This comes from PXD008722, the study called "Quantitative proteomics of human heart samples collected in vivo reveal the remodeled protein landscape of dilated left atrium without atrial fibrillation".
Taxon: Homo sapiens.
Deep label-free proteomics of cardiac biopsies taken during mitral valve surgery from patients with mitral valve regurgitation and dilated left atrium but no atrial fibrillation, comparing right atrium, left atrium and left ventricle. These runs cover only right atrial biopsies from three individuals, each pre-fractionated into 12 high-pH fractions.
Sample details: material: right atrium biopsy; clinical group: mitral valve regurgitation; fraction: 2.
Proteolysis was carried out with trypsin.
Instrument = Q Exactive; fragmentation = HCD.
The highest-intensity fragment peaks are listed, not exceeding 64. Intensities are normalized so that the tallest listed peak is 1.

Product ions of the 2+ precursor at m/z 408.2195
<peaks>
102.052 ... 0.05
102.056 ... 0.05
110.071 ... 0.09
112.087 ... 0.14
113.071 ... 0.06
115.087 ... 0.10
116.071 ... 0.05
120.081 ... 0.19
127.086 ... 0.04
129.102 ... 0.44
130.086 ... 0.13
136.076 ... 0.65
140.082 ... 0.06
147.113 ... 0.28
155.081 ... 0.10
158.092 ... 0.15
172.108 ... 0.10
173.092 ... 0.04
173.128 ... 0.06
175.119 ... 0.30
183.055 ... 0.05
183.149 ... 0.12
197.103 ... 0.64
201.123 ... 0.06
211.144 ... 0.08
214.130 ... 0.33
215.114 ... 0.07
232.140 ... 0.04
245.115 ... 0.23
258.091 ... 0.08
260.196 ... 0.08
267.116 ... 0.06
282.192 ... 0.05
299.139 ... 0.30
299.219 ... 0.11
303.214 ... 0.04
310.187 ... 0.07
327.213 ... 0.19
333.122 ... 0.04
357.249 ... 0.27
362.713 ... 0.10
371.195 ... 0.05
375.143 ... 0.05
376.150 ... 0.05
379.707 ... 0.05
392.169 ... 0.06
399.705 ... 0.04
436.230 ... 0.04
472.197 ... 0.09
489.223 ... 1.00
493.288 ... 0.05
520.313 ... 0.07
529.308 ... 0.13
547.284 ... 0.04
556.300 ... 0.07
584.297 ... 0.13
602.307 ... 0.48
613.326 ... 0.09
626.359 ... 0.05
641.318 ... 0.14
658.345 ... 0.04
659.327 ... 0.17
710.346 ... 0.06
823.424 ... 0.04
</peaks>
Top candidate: GRIPC[Carbamidomethyl]GR (confident)
Formula: C32H58N14O9S | Monoisotopic mass: 814.4232 Da | Error: +1.5 ppm | Precursor neutral mass: 814.424 Da
Assignments:
112.087	immonium R-NH3
158.092	y1-NH3+
175.119	y1+
183.149	internal IP-CO
197.103	b2-NH3+
211.144	internal IP
214.130	b2+
215.114	y2-NH3+
232.140	y2+
245.115	y4++
258.091	internal PC[Carbamidomethyl]
299.219	a3+
310.187	b3-NH3+
327.213	b3+
371.195	y6-NH3++
375.143	y3-NH3+
379.707	y6++
392.169	y3+
399.705	precursor-NH3++
472.197	y4-NH3+
489.223	y4+
556.300	a5+
584.297	b5+
602.307	y5+
613.326	a6+
641.318	b6+